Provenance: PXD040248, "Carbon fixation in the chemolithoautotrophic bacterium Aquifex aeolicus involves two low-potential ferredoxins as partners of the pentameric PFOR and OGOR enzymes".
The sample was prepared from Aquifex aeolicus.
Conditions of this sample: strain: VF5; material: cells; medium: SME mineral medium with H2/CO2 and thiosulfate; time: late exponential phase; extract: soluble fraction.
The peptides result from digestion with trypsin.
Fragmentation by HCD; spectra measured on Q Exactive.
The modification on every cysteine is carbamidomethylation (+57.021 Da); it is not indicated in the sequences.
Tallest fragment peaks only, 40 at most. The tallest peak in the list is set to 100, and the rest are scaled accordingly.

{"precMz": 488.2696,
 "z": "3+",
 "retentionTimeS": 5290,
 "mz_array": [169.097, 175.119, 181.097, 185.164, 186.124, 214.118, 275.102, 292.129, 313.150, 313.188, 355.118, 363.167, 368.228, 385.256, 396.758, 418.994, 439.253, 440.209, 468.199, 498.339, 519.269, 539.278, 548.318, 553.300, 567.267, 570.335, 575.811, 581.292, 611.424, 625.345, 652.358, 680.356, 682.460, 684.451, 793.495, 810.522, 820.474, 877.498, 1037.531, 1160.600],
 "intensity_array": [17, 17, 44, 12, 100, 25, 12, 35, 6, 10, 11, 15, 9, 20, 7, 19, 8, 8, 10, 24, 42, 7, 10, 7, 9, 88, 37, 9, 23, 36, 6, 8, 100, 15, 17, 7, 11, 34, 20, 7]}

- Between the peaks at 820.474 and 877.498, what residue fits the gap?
  For a gap of 57.024, the match is glycine (G), with residue mass 57.021.

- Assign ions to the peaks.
  y1 at 175.119, y5 at 570.335, y7 at 820.474, y8 at 877.498, y8++ at 439.253, y9 at 1037.531, y9++ at 519.269, y10++ at 575.811, y11++ at 625.345, b2 at 214.118, b3 at 313.188, a2 at 186.124, int. CGH at 355.118, int. LCGH at 468.199

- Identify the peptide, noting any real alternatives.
  NVVLCGHLPNLAR (confident)